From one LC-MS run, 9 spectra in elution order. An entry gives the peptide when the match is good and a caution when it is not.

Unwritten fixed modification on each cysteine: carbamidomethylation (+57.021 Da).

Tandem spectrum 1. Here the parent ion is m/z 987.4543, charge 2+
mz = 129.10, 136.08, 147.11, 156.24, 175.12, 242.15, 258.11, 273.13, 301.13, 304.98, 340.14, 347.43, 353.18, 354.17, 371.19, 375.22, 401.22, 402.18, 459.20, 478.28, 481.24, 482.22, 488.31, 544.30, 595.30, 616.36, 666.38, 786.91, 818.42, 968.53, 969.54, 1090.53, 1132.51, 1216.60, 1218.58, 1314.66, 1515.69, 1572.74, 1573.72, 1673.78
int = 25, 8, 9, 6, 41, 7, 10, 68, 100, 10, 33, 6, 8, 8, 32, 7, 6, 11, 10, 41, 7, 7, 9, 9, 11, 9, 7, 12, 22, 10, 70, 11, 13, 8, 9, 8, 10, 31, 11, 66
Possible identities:
  HYTGPEAQTGNPQN[Deamidated]GFVR - probable
Mods: deamidation on N14
Bonds covered: 8 of 17
Fragment assignments:
301.13 → b2
273.13 → a2
1673.78 → y16
478.28 → y4
175.12 → y1
1572.74 → y15
818.42 → y7
402.18 → b3
1090.53 → y10
459.20 → b4
1515.69 → y14
1218.58 → y11
136.08 → imm. Y

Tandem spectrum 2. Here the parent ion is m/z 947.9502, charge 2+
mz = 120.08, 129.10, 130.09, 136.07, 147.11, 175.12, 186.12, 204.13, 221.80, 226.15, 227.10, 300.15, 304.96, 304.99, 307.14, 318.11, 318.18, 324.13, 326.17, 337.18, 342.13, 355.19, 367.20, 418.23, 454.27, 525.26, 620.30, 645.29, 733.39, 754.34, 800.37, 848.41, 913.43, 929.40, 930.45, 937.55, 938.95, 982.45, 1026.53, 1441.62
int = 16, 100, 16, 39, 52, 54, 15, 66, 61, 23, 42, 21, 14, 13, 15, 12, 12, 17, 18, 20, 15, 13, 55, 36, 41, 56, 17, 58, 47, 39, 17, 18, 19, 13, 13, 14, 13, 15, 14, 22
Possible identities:
  KPEVSGSDILDNN[Deamidated]GTYGK - probable
Mods: deamidation on N13
Bonds covered: 11 of 17
Fragment assignments:
129.10 → y1-H2O
204.13 → y2
525.26 → y5
367.20 → y3
147.11 → y1
227.10 → int(PE)
454.27 → b4
136.07 → imm. Y
754.34 → y7
226.15 → b2
1441.62 → y14
337.18 → b3-H2O
326.17 → int(PEV)
800.37 → b8
130.09 → y1-NH3
982.45 → y9
186.12 → y2-H2O
1026.53 → b10
938.95 → prec-H2O++
355.19 → b3

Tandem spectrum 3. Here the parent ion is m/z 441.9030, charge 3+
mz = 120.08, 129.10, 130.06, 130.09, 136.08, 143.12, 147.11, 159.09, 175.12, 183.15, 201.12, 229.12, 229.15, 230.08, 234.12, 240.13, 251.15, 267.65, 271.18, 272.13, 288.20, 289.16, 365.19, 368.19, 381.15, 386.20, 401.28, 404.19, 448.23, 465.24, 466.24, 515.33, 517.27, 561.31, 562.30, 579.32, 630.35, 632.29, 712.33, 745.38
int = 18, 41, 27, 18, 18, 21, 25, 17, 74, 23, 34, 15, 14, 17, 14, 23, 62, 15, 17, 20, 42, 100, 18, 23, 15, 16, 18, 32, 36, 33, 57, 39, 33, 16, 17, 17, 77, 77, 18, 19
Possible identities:
  LHNTIIDIN[Deamidated]NR - confident
Mods: deamidation on N9
Bonds covered: 9 of 10
Fragment assignments:
289.16 → y2
632.29 → y5
175.12 → y1
251.15 → b2
466.24 → b4
448.23 → b4-H2O
201.12 → int(ID-CO)
517.27 → y4
404.19 → y3
272.13 → y2-NH3
745.38 → y6
365.19 → b3
230.08 → int(N[Deamidated]N)
562.30 → b5-NH3
579.32 → b5
561.31 → b5-H2O
229.12 → int(ID)

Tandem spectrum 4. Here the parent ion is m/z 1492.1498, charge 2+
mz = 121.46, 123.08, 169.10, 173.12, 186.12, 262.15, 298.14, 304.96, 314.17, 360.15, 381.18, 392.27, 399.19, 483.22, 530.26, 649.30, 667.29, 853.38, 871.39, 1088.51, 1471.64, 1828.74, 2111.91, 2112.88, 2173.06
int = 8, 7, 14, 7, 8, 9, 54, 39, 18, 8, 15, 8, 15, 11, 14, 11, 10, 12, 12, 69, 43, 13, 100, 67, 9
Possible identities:
  GGAPAETTWPGEGAGGDGYYPSGGAWAEASR selected as M+1 - possible
Fragment assignments:
2111.91 → y22
1088.51 → y11
298.14 → int(PAE)
1471.64 → y14
399.19 → int(PAET)
169.10 → int(AP)
853.38 → b9-H2O
871.39 → b9
483.22 → b6
667.29 → b8-H2O
262.15 → y2

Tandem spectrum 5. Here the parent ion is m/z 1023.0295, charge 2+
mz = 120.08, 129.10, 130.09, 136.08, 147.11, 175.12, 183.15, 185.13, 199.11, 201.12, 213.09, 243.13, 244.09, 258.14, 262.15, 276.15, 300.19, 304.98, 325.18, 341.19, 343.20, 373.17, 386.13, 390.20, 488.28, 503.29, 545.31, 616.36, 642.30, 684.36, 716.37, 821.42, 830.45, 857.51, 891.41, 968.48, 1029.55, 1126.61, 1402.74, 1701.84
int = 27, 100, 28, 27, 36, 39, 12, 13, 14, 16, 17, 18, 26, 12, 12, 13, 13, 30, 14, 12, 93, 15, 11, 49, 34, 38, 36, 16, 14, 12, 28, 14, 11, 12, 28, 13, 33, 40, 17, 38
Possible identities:
  KVDPDSPLYGDLQLLNEK selected as M+1 - confident
Mods: none
Bonds covered: 9 of 17
Fragment assignments:
129.10 → y1-H2O
343.20 → b3
390.20 → y3
1701.84 → y15
503.29 → y4
147.11 → y1
1029.55 → y9
130.09 → y1-NH3
136.08 → imm. Y
244.09 → int(NE)
1402.74 → y12
213.09 → int(DP)
616.36 → y5
373.17 → y3-NH3
642.30 → b6
325.18 → b3-H2O
276.15 → y2
258.14 → y2-H2O
857.51 → y7

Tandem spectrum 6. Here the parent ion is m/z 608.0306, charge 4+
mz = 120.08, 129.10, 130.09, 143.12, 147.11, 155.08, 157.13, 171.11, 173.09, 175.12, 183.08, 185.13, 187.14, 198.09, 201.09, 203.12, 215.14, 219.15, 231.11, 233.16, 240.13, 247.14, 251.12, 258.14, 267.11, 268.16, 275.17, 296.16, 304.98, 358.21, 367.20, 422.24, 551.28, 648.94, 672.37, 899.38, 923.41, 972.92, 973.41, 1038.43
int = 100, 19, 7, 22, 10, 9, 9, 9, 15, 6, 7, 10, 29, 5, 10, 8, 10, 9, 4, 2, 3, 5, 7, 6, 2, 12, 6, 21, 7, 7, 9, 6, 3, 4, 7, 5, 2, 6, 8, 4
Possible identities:
  EAIAVFMEHSFKDDEQEFQK selected as M+1 - probable
Mods: none
Bonds covered: 9 of 19
Fragment assignments:
120.08 → imm. F
143.12 → int(AV-CO)
296.16 → b3-H2O
129.10 → y1-H2O
173.09 → a2
185.13 → int(AI)
147.11 → y1
201.09 → b2
219.15 → int(VF-CO)
157.13 → int(AI-CO)
367.20 → b4-H2O
171.11 → int(AV)
130.09 → y1-NH3
183.08 → b2-H2O
258.14 → y2-NH3
972.92 → y15++
422.24 → y3
275.17 → y2
899.38 → y14++
247.14 → int(VF)
648.94 → y15+++
1038.43 → y8
551.28 → y4
923.41 → y7
267.11 → int(EH)

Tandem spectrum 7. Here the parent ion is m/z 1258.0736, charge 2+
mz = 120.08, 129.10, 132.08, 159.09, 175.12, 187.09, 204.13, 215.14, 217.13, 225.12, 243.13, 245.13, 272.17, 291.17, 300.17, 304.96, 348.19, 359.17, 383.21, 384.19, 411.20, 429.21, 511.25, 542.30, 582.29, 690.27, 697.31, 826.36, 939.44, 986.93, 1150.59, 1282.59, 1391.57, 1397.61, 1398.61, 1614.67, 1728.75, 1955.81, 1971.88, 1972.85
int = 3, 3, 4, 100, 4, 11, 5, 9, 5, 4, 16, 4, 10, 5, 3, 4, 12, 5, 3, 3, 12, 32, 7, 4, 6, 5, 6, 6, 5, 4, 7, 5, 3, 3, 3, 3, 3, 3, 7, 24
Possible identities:
  ELWIPFNSEDSQQLEDAYGSGK selected as M+2 - likely
  ELWIPFN[Deamidated]SEDSQQLEDAYGSGK selected as M+1 - unlikely
Deamidation and a 13C precursor both add about 1 Da.
Fragment assignments for the first candidate:
159.09 → imm. W
429.21 → b3
243.13 → b2
348.19 → y4
411.20 → b3-H2O
272.17 → int(LW-CO)
215.14 → a2
511.25 → y5
582.29 → y6
826.36 → y8
697.31 → y7
204.13 → y2
217.13 → int(PF-CO)
1282.59 → y12
939.44 → y9
291.17 → y3
690.27 → int(PFNSED)
359.17 → int(PFN)
245.13 → int(PF)
542.30 → b4
225.12 → b2-H2O
1398.61 → y13 isotope
300.17 → int(LW)
129.10 → y1-H2O
1397.61 → y13
120.08 → imm. F

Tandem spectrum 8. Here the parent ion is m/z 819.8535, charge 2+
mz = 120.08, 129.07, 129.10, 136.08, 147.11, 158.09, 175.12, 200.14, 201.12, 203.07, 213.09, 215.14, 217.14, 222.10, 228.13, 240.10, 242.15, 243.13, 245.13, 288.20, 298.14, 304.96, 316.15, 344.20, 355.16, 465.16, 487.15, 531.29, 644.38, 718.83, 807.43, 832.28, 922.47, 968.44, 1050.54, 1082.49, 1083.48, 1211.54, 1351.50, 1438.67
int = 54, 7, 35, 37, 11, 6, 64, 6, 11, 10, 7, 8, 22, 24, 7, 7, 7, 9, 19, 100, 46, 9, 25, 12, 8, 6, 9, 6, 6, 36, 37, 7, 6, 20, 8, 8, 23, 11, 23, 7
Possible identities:
  SDFDMVDYLNELR and a sodium ion in place of a proton (+21.982 Da), position not fixed by the fragments - probable
Fragment assignments:
288.20 → y2
175.12 → y1
120.08 → imm. F
807.43 → y6
136.08 → imm. Y
718.83 → y11++
1351.50 → b11
203.07 → b2
243.13 → int(EL)
487.15 → b4
215.14 → int(EL-CO)
832.28 → b7
228.13 → int(LN)
531.29 → y4
200.14 → int(LN-CO)
644.38 → y5
158.09 → y1-NH3
922.47 → y7

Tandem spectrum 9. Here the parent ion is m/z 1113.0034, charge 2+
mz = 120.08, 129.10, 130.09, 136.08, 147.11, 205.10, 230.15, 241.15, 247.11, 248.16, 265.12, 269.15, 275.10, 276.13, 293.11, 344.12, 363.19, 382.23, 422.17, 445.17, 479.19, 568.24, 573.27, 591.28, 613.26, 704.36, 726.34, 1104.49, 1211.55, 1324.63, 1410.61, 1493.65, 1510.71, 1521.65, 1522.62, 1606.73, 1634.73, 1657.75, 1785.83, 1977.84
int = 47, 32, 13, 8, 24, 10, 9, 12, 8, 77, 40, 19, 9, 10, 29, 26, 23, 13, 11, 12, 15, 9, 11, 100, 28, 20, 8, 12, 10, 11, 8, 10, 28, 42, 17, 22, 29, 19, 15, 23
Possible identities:
  EYFGAFGEIENIELPMDTK, carrying a sodium ion in place of a proton (+21.982 Da) at an undetermined site - probable
Fragment assignments:
591.28 → y5
248.16 → y2
120.08 → imm. F
1521.65 → b13
265.12 → a2
129.10 → y1-H2O
1634.73 → b14
293.11 → b2
1510.71 → y13
344.12 → int(PMD)
147.11 → y1
1977.84 → b17
363.19 → y3
1606.73 → a14
704.36 → y6
1657.75 → y14
479.19 → b4-H2O
1785.83 → y16
130.09 → y1-NH3
445.17 → int(PMDT)
1104.49 → prec-NH3++
422.17 → b3-H2O
1324.63 → y11
573.27 → y5-H2O
1211.55 → y10
276.13 → int(FGA)
205.10 → int(FG)
1493.65 → a13
275.10 → b2-H2O
230.15 → y2-H2O
568.24 → b5
136.08 → imm. Y

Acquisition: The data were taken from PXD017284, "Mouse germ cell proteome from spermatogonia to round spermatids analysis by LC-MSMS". Sample source (organism): Mus musculus. Proteolysis: trypsin. Instrument: Q Exactive HF; fragmentation: HCD.